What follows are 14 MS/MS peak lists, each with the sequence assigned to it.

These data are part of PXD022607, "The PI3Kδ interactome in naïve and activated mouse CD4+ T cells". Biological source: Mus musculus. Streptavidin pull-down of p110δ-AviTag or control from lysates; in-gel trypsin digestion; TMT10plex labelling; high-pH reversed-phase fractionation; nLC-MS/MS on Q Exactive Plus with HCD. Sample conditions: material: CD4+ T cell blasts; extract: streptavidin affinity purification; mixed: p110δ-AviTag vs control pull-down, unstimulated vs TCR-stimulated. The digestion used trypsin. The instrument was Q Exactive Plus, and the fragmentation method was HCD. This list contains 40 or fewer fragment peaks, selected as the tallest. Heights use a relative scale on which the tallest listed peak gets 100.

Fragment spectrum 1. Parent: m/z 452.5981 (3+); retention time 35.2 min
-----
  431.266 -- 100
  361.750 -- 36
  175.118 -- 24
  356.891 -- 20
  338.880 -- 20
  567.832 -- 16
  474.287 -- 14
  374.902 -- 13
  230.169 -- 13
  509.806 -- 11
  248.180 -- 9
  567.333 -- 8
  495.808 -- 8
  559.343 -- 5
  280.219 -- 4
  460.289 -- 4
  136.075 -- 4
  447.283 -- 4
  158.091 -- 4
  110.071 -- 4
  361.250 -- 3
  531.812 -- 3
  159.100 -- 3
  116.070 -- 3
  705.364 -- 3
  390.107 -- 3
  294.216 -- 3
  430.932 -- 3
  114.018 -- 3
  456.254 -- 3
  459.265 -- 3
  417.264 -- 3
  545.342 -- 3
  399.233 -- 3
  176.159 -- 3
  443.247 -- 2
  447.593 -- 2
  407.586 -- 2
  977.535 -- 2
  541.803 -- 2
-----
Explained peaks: y1 +R at 175.118; y4 +NAV at 459.265; b1²⁺ +(+229.16)-K(+229.16) at 294.216; b5²⁺ at 541.803; y1-NH3 at 158.091; y6-CH4SO at 705.364; precursor-CH4SO³⁺ at 431.266; imm. Y at 136.075; whole tag at 230.169
Best match: (+229.16)-K(+229.16)YM(+15.99)NAVR [90%]
Elemental formula: C54[13C]8H104N14[15N]2O15S
Calculated monoisotopic mass: 1354.7797 Da
Matched intensity: 41%
Backbone bonds with an ion: 4 of 6
Neutral mass: 1354.772 Da

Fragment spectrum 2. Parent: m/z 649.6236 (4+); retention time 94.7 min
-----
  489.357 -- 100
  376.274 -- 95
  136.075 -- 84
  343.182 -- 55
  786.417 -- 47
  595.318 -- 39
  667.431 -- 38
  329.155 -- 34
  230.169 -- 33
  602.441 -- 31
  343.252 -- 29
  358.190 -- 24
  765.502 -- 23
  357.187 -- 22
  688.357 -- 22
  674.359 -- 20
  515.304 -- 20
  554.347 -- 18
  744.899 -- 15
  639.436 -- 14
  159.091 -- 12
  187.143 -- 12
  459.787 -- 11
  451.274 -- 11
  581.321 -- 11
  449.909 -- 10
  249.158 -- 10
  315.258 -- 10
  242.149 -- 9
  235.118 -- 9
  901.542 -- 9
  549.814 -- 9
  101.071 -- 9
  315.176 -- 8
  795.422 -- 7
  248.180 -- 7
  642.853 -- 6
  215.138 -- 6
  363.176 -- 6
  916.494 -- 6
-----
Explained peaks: y1 +K(+229.16) at 376.274; y2 +L at 489.357; y3 +L at 602.441; y4 +Y at 765.502; b1 +(+229.16)-L at 343.252; b3 +PN at 554.347; b4 +I at 667.431; b6 +PH at 901.542; b6²⁺ at 451.274; b7²⁺ +Q at 515.304; b8²⁺ +C(+57.02) at 595.318; b9²⁺ +W at 688.357; b10²⁺ +L at 744.899; b11²⁺ +T at 795.422; b11-H2O²⁺ at 786.417; a1 at 315.258; a4 at 639.436; internal-LT-CO at 187.143; internal-LT at 215.138; internal-PH at 235.118; internal-LQ at 242.149; internal-PHQ at 363.176; imm. Q at 101.071; imm. Y at 136.075; imm. W at 159.091; whole tag at 230.169
Best match: (+229.16)-LPNIPHQC(+57.02)WLTLQYLLK(+229.16) [99%]
Elemental formula: C117[13C]8H197N27[15N]2O28S
Calculated monoisotopic mass: 2594.4813 Da
Matched intensity: 75%
Backbone bonds with an ion: 13 of 16
Neutral mass: 2594.465 Da

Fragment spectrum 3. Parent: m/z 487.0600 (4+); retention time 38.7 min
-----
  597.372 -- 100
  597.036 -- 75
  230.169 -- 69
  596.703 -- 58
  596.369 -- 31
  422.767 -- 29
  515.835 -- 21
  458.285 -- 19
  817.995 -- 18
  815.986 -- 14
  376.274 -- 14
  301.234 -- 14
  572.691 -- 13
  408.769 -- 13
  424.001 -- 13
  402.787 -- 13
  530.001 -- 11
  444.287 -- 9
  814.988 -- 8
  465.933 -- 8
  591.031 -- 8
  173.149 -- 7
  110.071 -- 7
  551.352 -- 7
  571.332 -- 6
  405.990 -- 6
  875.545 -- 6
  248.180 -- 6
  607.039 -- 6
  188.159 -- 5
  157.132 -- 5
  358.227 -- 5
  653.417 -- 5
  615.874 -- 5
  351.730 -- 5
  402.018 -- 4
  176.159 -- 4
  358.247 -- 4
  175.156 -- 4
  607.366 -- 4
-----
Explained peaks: y1 +K(+229.16) at 376.274; y3²⁺ +AK(+229.16) at 402.787; y5²⁺ +PE at 515.835; y6²⁺ +A at 551.352; y7²⁺ +E at 615.874; y8³⁺ +K(+229.16) at 530.001; b1 +(+229.16)-Q at 358.227; b2²⁺ +K(+229.16) at 358.247; b3²⁺ +E at 422.767; b4²⁺ +A at 458.285; b6²⁺ +PE at 571.332; y7-NH3²⁺ at 607.366; whole tag at 230.169
Best match: (+229.16)-QK(+229.16)EAPEAK(+229.16)K(+229.16) [99%]
Elemental formula: C76[13C]16H157N17[15N]4O23
Calculated monoisotopic mass: 1944.2179 Da
Matched intensity: 31%
Backbone bonds with an ion: 6 of 8
Neutral mass: 1944.211 Da

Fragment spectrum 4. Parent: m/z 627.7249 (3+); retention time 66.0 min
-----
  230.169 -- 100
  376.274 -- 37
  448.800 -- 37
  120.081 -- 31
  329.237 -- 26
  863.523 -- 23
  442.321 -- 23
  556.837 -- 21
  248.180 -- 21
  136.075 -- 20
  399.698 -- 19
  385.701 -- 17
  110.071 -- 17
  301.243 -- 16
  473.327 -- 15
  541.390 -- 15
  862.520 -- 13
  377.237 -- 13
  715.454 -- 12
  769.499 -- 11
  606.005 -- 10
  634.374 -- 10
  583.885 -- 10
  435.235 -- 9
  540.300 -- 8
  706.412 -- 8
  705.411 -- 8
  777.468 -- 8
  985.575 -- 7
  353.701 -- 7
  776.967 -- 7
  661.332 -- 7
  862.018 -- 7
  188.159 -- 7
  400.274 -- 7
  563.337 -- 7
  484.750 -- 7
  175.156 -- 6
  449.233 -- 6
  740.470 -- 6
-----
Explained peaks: y1 +K(+229.16) at 376.274; y3²⁺ +YK(+229.16) at 448.800; y5²⁺ +TD at 556.837; y9²⁺ at 776.967; b1 +(+229.16)-V at 329.237; b2 +L at 442.321; b3 +V at 541.390; b5 +LD at 769.499; b7 +TD at 985.575; a1 at 301.243; imm. Y at 136.075; whole tag at 230.169; y9²⁺ 13C at 777.468
Best match: (+229.16)-VLVLDTDYK(+229.16)K(+229.16) [99%]
Elemental formula: C79[13C]12H152N15[15N]3O23
Calculated monoisotopic mass: 1880.1591 Da
Matched intensity: 51%
Backbone bonds with an ion: 6 of 9
Neutral mass: 1880.153 Da

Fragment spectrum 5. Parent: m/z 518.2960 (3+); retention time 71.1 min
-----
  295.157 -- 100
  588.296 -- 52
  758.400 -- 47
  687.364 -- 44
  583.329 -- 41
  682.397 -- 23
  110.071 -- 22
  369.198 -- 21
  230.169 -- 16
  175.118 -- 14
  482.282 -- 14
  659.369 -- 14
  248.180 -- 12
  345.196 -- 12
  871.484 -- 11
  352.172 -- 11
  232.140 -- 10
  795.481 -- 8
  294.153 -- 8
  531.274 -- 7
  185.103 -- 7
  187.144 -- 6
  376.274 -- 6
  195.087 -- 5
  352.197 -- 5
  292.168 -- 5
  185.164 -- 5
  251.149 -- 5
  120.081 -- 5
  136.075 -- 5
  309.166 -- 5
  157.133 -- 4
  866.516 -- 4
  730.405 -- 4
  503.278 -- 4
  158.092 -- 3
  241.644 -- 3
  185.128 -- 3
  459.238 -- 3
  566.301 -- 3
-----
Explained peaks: y1 +R at 175.118; y2 +G at 232.140; y3 +H at 369.198; y3²⁺ at 185.103; y4 +L at 482.282; y4²⁺ at 241.644; y5 +T at 583.329; y5²⁺ at 292.168; y6 +V at 682.397; y7 +L at 795.481; y8 +A at 866.516; b1 +(+229.16)-D at 345.196; b2 +W at 531.274; b3 +G at 588.296; b4 +V at 687.364; b5 +A at 758.400; b6 +L at 871.484; y1-NH3 at 158.092; y3-NH3 at 352.172; y5-NH3 at 566.301; a2 at 503.278; a4 at 659.369; a5 at 730.405; internal-AL-CO at 157.133; internal-AL at 185.128; internal-HG at 195.087; internal-LH at 251.149; internal-TLH at 352.197; imm. H at 110.071; whole tag at 230.169
Best match: (+229.16)-DWGVALVTLHGR [99%]
Elemental formula: C68[13C]4H114N19[15N]O18
Calculated monoisotopic mass: 1551.8725 Da
Matched intensity: 73%
Backbone bonds with an ion: 11 of 11
Neutral mass: 1551.866 Da

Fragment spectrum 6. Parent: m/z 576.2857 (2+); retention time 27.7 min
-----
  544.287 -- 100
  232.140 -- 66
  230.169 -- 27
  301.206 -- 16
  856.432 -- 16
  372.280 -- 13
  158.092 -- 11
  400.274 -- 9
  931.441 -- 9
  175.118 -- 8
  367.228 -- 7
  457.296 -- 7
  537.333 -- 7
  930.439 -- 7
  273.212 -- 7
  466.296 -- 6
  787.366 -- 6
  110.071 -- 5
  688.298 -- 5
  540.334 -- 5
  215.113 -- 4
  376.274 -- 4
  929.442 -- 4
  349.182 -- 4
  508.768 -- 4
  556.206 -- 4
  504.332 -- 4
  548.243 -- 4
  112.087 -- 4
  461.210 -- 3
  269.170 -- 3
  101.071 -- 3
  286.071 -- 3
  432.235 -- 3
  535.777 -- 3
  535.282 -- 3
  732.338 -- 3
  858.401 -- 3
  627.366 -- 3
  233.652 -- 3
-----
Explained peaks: y1 +R at 175.118; y2 +G at 232.140; y4 +ND at 461.210; y5 +S at 548.243; b1 +(+229.16)-A at 301.206; b2 +V at 400.274; b3 +G at 457.296; y1-NH3 at 158.092; y2-NH3 at 215.113; y7-CH4SO at 688.298; y8-CH4SO at 787.366; b4-CH4SO at 540.334; b5-CH4SO at 627.366; b7-CH4SO at 856.432; a1 at 273.212; a2 at 372.280; precursor-CH4SO²⁺ at 544.287; imm. R-NH3 at 112.087; whole tag at 230.169
Best match: (+229.16)-AVGM(+15.99)SNDGR [99%]
Elemental formula: C42[13C]4H79N14[15N]O17S
Calculated monoisotopic mass: 1150.5604 Da
Matched intensity: 77%
Backbone bonds with an ion: 7 of 8
Neutral mass: 1150.557 Da

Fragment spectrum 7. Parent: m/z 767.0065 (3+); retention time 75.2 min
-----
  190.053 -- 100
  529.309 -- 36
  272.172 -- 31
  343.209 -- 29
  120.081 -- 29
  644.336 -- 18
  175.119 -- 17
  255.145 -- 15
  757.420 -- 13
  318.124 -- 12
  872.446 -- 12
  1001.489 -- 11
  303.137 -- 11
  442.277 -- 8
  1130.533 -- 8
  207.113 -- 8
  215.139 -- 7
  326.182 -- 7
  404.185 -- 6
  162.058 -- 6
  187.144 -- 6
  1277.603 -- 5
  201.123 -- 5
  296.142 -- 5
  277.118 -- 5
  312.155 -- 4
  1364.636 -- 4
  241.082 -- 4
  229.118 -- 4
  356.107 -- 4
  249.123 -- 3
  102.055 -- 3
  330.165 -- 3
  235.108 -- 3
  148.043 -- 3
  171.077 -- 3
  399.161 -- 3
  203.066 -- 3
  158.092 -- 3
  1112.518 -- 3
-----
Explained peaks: y1 +R at 175.119; y2 +P at 272.172; y3 +A at 343.209; y4 +V at 442.277; y5 +S at 529.309; y6 +D at 644.336; y7 +L at 757.420; y8 +D at 872.446; y9 +E at 1001.489; y10 +E at 1130.533; y11 +F at 1277.603; y12 +S at 1364.636; b1 +(+42.01)-M(+15.99) at 190.053; b2 +L at 303.137; b3 +T at 404.185; y1-NH3 at 158.092; y2-NH3 at 255.145; y3-NH3 at 326.182; y10-H2O at 1112.518; a1 at 162.058; internal-LT-CO at 187.144; internal-DL-CO at 201.123; internal-DS at 203.066; internal-SF-CO at 207.113; internal-LT at 215.139; internal-DL at 229.118; internal-SF at 235.108; internal-FE-CO at 249.123; internal-FE at 277.118; internal-LTD-H2O at 312.155; internal-LTD at 330.165; imm. E at 102.055; imm. F at 120.081
Best match: (+42.01)-M(+15.99)LTDSGGGGTSFEEDLDSVAPR [99%]
Elemental formula: C94H147N25O40S
Calculated monoisotopic mass: 2297.9958 Da
Matched intensity: 93%
Backbone bonds with an ion: 15 of 21
Neutral mass: 2297.998 Da

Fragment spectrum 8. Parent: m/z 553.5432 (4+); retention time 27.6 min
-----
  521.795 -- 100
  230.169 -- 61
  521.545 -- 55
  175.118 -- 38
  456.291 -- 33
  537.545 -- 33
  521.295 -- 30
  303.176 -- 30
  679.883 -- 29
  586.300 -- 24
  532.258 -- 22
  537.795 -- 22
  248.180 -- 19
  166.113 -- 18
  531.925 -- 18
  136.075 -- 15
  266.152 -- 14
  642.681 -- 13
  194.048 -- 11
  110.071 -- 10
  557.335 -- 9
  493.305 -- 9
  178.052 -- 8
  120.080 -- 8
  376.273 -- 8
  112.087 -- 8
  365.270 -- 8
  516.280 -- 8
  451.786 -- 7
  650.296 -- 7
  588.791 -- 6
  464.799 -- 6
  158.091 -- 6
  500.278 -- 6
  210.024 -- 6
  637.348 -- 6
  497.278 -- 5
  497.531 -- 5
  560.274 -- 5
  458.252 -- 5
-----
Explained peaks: y1 +R at 175.118; y2²⁺ +R at 166.113; y4²⁺ +AE at 266.152; b4²⁺ at 451.786; y1-NH3 at 158.091; precursor-CH4SO⁴⁺ at 537.545; imm. R-NH3 at 112.087; whole tag at 230.169; precursor-CH4SO⁴⁺ 13C at 537.795
Best match: (+229.16)-VK(+229.16)ESM(+15.99)QM(+15.99)QVEAERR [90%]
Elemental formula: C85[13C]8H161N25[15N]2O30S2
Calculated monoisotopic mass: 2210.1553 Da
Matched intensity: 28%
Backbone bonds with an ion: 4 of 13
Neutral mass: 2210.144 Da

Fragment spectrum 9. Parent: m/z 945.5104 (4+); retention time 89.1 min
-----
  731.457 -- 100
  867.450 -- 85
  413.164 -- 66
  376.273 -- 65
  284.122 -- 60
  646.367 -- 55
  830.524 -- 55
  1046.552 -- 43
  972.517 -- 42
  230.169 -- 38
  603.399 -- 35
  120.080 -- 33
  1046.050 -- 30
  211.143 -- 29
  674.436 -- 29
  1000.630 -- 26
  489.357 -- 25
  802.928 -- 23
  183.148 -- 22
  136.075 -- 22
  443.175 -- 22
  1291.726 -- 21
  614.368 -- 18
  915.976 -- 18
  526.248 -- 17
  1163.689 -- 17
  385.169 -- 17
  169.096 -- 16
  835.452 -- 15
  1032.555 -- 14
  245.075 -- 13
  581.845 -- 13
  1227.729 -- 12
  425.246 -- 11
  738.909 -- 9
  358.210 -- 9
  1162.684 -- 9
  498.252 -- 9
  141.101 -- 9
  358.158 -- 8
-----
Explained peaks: y1 +K(+229.16) at 376.273; y2 +L at 489.357; y3 +N at 603.399; y4 +A at 674.436; y5 +G at 731.457; y6 +V at 830.524; y8 +GI at 1000.630; y9 +Y at 1163.689; b3²⁺ +(+229.16)-K(+229.16)M(+15.99)D at 425.246; b6 +VTI at 1162.684; b6²⁺ at 581.845; b7 +E at 1291.726; b7²⁺ at 646.367; b10²⁺ +PSE at 802.928; b11²⁺ +E at 867.450; b12²⁺ +P at 915.976; b13²⁺ +L at 972.517; b14²⁺ +F at 1046.050; b7-CH4SO at 1227.729; internal-PA-CO at 141.101; internal-PA at 169.096; internal-PL-CO at 183.148; internal-PL at 211.143; internal-DE at 245.075; internal-PAD at 284.122; internal-DEL at 358.158; internal-PLF at 358.210; internal-PADE at 413.164; internal-EPSE at 443.175; internal-PADEL at 526.248; imm. F at 120.080; imm. Y at 136.075; whole tag at 230.169; b14²⁺ 13C at 1046.552
Best match: (+229.16)-K(+229.16)M(+15.99)DVTIEPSEEPLFPADELYGIVGANLK(+229.16) [99%]
Elemental formula: C163[13C]12H279N34[15N]3O52S
Calculated monoisotopic mass: 3778.0359 Da
Matched intensity: 93%
Backbone bonds with an ion: 16 of 27
Neutral mass: 3778.012 Da

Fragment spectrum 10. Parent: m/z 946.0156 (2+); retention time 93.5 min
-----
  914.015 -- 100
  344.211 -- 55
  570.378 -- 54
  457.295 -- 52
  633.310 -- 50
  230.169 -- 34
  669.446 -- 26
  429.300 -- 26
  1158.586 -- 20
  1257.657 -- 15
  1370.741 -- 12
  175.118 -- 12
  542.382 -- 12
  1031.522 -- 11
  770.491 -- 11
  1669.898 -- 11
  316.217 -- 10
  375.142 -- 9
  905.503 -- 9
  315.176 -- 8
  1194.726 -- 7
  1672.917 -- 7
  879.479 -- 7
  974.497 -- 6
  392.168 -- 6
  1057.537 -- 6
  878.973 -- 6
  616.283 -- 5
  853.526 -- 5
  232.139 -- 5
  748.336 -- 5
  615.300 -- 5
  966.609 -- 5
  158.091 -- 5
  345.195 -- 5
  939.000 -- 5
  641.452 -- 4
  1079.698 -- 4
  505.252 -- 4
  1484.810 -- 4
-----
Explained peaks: y1 +R at 175.118; y2 +G at 232.139; y3 +C(+57.02) at 392.168; y4 +L at 505.252; y5 +Q at 633.310; y6 +D at 748.336; y8 +LI at 974.497; b1 +(+229.16)-N at 344.211; b2 +L at 457.295; b3 +L at 570.378; b4 +V at 669.446; b5 +T at 770.491; y1-NH3 at 158.091; y3-NH3 at 375.142; y5-NH3 at 616.283; y9-CH4SO at 1057.537; y10-CH4SO at 1158.586; y11-CH4SO at 1257.657; y12-CH4SO at 1370.741; b6-CH4SO at 853.526; b7-CH4SO at 966.609; b8-CH4SO at 1079.698; b9-CH4SO at 1194.726; a1 at 316.217; a2 at 429.300; a3 at 542.382; a4 at 641.452; precursor-CH4SO²⁺ at 914.015; whole tag at 230.169
Best match: (+229.16)-NLLVTM(+15.99)LIDQLC(+57.02)GR [99%]
Elemental formula: C78[13C]4H144N21[15N]O24S2
Calculated monoisotopic mass: 1890.0270 Da
Matched intensity: 88%
Backbone bonds with an ion: 12 of 13
Neutral mass: 1890.017 Da

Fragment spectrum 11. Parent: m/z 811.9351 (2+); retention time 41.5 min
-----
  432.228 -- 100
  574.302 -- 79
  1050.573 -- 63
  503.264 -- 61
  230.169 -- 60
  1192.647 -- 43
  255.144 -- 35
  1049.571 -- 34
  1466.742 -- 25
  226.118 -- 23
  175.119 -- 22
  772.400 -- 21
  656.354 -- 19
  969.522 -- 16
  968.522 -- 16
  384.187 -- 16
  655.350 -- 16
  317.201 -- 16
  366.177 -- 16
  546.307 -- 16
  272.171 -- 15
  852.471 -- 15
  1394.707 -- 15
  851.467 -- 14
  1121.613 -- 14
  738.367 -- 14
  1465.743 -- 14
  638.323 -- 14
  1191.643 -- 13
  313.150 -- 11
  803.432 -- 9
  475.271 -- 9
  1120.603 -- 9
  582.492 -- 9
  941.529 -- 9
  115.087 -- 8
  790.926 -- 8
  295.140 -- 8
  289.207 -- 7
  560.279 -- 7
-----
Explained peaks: y1 +R at 175.119; y2 +P at 272.171; y6 at 655.350; y8 +PV at 851.467; y10 +PT at 1049.571; y11 +A at 1120.603; y12 +A at 1191.643; b1 +(+229.16)-S at 317.201; b2 +D at 432.228; b3 +A at 503.264; b4 +A at 574.302; b6 +PT at 772.400; b8 +PV at 968.522; y2-NH3 at 255.144; y6-NH3 at 638.323; a1 at 289.207; a3 at 475.271; a4 at 546.307; internal-PQ at 226.118; internal-PQS-H2O at 295.140; internal-PQS at 313.150; internal-PQSA at 384.187; whole tag at 230.169; y8 13C at 852.471; b8 13C at 969.522
Best match: (+229.16)-SDAAPTPVPQSAPR [99%]
Elemental formula: C67[13C]4H116N19[15N]O23
Calculated monoisotopic mass: 1621.8627 Da
Matched intensity: 70%
Backbone bonds with an ion: 8 of 13
Neutral mass: 1621.856 Da

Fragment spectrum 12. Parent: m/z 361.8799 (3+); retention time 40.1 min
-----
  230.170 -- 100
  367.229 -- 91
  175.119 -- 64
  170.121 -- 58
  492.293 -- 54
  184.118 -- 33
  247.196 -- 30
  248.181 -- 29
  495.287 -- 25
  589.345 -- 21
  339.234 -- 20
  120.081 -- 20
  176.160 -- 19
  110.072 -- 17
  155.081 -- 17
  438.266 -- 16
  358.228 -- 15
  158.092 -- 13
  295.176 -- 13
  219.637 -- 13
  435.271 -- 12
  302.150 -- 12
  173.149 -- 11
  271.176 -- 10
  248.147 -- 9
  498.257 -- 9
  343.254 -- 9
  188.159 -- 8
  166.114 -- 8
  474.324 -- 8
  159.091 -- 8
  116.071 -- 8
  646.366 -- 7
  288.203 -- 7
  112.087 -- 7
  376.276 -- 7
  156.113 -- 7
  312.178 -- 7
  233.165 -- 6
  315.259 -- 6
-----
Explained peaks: y1 +R at 175.119; y2 +I at 288.203; y3 +F at 435.271; y4 +G at 492.293; y5 +P at 589.345; y5²⁺ at 295.176; y6 +G at 646.366; b1 +(+229.16)-H at 367.229; b1²⁺ at 184.118; b2 +A at 438.266; b2²⁺ at 219.637; b3 +G at 495.287; b3²⁺ at 248.147; y1-NH3 at 158.092; y2-NH3 at 271.176; a1 at 339.234; internal-GP at 155.081; internal-PGF at 302.150; imm. H at 110.072; imm. R-NH3 at 112.087; imm. F at 120.081; whole tag at 230.170
Best match: (+229.16)-HAGPGFIR [99%]
Elemental formula: C47[13C]4H79N14[15N]O11
Calculated monoisotopic mass: 1082.6188 Da
Matched intensity: 70%
Backbone bonds with an ion: 7 of 7
Neutral mass: 1082.618 Da

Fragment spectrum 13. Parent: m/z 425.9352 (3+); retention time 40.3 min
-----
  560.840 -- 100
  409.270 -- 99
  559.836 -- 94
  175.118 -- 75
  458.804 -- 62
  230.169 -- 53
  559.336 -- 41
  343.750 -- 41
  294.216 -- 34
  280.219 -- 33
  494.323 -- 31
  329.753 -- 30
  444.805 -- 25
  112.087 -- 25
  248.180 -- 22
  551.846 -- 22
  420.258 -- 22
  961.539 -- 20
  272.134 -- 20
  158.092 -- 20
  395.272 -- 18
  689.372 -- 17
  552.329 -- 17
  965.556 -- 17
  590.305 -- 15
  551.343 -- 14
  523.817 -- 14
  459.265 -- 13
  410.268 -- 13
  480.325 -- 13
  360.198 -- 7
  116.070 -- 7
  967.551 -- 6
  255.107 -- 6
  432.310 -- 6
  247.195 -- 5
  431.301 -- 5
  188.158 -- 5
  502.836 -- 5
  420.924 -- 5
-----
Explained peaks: y1 +R at 175.118; y3 +AN at 360.198; y4 +V at 459.265; y5 +M at 590.305; y6 +V at 689.372; b1²⁺ +(+229.16)-K(+229.16) at 294.216; b2²⁺ +V at 343.750; b3²⁺ +M at 409.270; b4²⁺ +V at 458.804; b5²⁺ +A at 494.323; b6²⁺ +N at 551.343; y1-NH3 at 158.092; y2-NH3 at 272.134; precursor-NH3³⁺ at 420.258; imm. R-NH3 at 112.087; whole tag at 230.169
Best match: (+229.16)-K(+229.16)VMVANR [99%]
Elemental formula: C50[13C]8H104N14[15N]2O13S
Calculated monoisotopic mass: 1274.7899 Da
Matched intensity: 51%
Backbone bonds with an ion: 6 of 6
Neutral mass: 1274.784 Da

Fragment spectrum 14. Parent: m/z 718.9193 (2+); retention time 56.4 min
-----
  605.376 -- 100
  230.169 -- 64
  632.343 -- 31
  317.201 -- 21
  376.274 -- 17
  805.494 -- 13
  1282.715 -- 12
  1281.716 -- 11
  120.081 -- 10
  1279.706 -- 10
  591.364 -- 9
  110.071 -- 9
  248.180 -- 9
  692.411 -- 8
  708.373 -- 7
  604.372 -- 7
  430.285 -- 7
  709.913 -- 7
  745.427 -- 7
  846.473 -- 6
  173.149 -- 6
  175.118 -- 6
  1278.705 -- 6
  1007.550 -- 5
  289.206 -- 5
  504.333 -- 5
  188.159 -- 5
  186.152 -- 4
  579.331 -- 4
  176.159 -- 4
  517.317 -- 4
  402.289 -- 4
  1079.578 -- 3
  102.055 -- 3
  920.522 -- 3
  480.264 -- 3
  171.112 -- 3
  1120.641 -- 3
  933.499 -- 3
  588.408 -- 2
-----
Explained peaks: y1 +K(+229.16) at 376.274; y2 +Q at 504.333; y3 +S at 591.364; y4 +T at 692.411; y5 +L at 805.494; y6 +D at 920.522; y7 +S at 1007.550; y8 +L at 1120.641; b1 +(+229.16)-S at 317.201; b2 +L at 430.285; b3 +S at 517.317; b4 +D at 632.343; b5 +L at 745.427; b6 +T at 846.473; b7 +S at 933.499; a1 at 289.206; a2 at 402.289; precursor-H2O²⁺ at 709.913; whole tag at 230.169
Best match: (+229.16)-SLSDLTSQK(+229.16) [99%]
Elemental formula: C56[13C]8H111N13[15N]2O21
Calculated monoisotopic mass: 1435.8288 Da
Matched intensity: 50%
Backbone bonds with an ion: 8 of 8
Neutral mass: 1435.824 Da